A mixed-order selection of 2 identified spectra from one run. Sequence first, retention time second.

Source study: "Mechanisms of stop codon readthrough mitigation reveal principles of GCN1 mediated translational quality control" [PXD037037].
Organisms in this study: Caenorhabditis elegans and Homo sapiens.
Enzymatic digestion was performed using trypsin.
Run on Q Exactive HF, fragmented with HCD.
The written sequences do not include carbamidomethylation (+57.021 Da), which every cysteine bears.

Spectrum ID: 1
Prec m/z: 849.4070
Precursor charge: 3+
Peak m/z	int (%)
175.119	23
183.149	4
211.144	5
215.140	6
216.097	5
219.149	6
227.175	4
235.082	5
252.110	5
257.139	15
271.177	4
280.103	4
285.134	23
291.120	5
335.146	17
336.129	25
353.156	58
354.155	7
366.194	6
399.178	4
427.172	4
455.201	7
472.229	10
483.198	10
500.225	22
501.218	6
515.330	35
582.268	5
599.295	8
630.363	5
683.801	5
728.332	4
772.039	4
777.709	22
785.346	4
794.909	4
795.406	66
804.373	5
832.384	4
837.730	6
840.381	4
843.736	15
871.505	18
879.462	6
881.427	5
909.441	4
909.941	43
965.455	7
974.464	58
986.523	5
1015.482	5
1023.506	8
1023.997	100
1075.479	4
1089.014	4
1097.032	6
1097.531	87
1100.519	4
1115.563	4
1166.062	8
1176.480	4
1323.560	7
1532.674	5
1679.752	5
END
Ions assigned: 175.119 = y1; 515.330 = y4; 630.363 = y5; 871.505 = y7; 986.523 = y8; 1115.563 = y9; 795.406 = y13^2; 881.427 = y15^2; 909.941 = y16^2; 974.464 = y17^2; 1023.997 = y18^2; 1097.531 = y19^2; 1166.062 = y20^2; 777.709 = y20^3; 216.097 = b2; 353.156 = b3; 500.225 = b4; 599.295 = b5; 728.332 = b6; 271.177 = y2-NH3; 965.455 = y17-H2O^2; 1015.482 = y18-NH3^2; 1089.014 = y19-NH3^2; 335.146 = b3-H2O; 336.129 = b3-NH3; 483.198 = b4-NH3; 582.268 = b5-NH3; 472.229 = a4; 843.736 = prec-NH3^3; 227.175 = LL internal; 252.110 = NH internal; 257.139 = HF-CO internal; 285.134 = HF internal; 399.178 = NHF internal
Putative IDs:
1) TNHFVEGGDFGNREDQIN[+0.9840]NLLR - fairly confident
RT (min): 114.3

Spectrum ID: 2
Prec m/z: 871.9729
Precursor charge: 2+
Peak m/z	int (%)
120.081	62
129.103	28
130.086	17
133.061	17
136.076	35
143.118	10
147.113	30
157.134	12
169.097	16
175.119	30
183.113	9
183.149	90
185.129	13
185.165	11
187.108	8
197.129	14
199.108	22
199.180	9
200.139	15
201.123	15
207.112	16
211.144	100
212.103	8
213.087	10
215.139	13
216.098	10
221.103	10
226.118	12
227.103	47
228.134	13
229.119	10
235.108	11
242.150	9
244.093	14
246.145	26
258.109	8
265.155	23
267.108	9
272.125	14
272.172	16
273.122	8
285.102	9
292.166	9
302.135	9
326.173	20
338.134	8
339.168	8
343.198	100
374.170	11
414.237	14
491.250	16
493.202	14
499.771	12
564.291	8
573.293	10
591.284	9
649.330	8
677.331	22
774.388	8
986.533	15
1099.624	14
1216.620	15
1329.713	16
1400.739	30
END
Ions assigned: 133.061 = y1; 246.145 = y2; 343.198 = y3; 414.237 = y4; 185.129 = b2; 677.331 = b6; 774.388 = b7; 986.533 = b9; 1099.624 = b10; 1329.713 = b12; 1400.739 = b13; 228.134 = y2-H2O; 229.119 = y2-NH3; 326.173 = y3-NH3; 157.134 = a2; 649.330 = a6; 302.135 = TEA internal; 493.202 = PEEH internal
Putative IDs:
1) IAPEEHPVLLTEAPLN - confident
RT (min): 124.0